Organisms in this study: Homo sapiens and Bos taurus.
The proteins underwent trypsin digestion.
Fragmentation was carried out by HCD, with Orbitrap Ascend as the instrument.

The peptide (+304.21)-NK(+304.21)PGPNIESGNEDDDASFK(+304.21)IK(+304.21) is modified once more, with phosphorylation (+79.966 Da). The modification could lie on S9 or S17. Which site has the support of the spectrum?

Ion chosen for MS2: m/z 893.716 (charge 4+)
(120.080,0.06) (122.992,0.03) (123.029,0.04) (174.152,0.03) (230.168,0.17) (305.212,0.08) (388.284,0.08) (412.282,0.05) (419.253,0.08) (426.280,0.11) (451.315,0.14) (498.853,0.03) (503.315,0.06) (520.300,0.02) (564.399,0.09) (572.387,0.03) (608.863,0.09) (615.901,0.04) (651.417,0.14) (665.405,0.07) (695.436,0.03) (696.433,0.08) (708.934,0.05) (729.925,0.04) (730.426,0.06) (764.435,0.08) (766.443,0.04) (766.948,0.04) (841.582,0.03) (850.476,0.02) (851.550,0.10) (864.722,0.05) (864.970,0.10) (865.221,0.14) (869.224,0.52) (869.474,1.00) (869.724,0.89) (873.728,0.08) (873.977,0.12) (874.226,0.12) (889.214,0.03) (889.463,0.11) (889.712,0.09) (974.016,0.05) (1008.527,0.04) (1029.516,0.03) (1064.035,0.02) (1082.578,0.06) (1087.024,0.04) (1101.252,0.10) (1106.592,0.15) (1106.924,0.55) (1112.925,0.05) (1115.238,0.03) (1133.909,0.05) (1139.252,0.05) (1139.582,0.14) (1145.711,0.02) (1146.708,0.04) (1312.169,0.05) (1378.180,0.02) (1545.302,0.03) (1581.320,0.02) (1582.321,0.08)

Putting the modification on S9 matches y6 2+ at 651.417, y7 2+ at 708.934 and y12 2+ at 974.016; putting it on S17 does not. So it is S9: (+304.21)-NK(+304.21)PGPNIES(+79.97)GNEDDDASFK(+304.21)IK(+304.21).

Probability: 99%
Fragment assignments: 869.474 [prec-H3PO4 4+ M+1]; 869.724 [prec-H3PO4 4+ M+2]; 869.224 [prec-H3PO4 4+]; 451.315 [y1]; 651.417 [y6 2+]; 426.280 [b2 2+]; 889.463 [prec-NH3 4+]; 851.550 [b2]; 608.863 [b6 2+]; 564.399 [y2]; 889.712 [prec-NH3 4+ M+1]; 305.212 [cleaved tag]; 419.253 [b1]; 764.435 [b9-H3PO4 2+]; 665.405 [b7 2+]; 730.426 [b8 2+ M+1]; 120.080 [immonium F]; 503.315 [b4 2+]; 974.016 [y12 2+]; 708.934 [y7 2+]; 1312.169 [y19-H3PO4 2+]; 766.948 [y8 2+ M+1]; 1087.024 [b15-H3PO4 2+]; 1008.527 [y13-H3PO4 2+]; 729.925 [b8 2+]; 615.901 [y5 2+]; 766.443 [y8 2+]; 1029.516 [b14-H3PO4 2+]; 889.214 [prec-H2O 4+]; 572.387 [y4 2+]; 498.853 [y3 2+]